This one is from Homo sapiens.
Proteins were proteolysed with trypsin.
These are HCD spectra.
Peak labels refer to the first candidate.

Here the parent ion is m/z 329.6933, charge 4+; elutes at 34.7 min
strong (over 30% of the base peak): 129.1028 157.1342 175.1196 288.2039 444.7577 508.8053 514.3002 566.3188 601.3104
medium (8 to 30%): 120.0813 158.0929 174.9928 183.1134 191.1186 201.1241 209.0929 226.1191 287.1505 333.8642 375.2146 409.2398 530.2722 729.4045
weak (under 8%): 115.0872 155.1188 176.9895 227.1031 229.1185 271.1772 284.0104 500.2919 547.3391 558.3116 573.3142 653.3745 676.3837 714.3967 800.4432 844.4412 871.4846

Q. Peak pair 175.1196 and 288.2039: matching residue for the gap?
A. Observed difference: 113.0843. Matching residue: leucine or isoleucine (L/I). Residue mass: 113.0841.

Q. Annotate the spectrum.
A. 120.0813 = Imm-F; 157.1342 = a2; 158.0929 = y1-NH3; 175.1196 = y1; 201.1241 = int LD-CO; 209.0929 = int PE-H2O; 227.1031 = int PE; 229.1185 = int LD; 271.1772 = y2-NH3; 288.2039 = y2; 375.2146 = int AFR; 409.2398 = y6^2; 444.7577 = y7^2; 500.2919 = y8-NH3^2; 508.8053 = y8^2; 514.3002 = y4; 530.2722 = int FRPE; 566.3188 = y9^2; 653.3745 = y5-NH3; 800.4432 = y6-NH3; 871.4846 = y7-NH3

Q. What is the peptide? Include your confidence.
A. ALDKAFRPELR, probability 99%

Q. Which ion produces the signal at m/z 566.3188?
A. The signal at m/z 566.3188 is annotated y9^2: the last 9 residues (DKAFRPELR), charge 2+.

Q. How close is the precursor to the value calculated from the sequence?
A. We calculate m/z 329.6925, so the error is +2.5 ppm.

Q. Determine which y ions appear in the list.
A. y1, y2, y4, y6, y7, y8 and y9.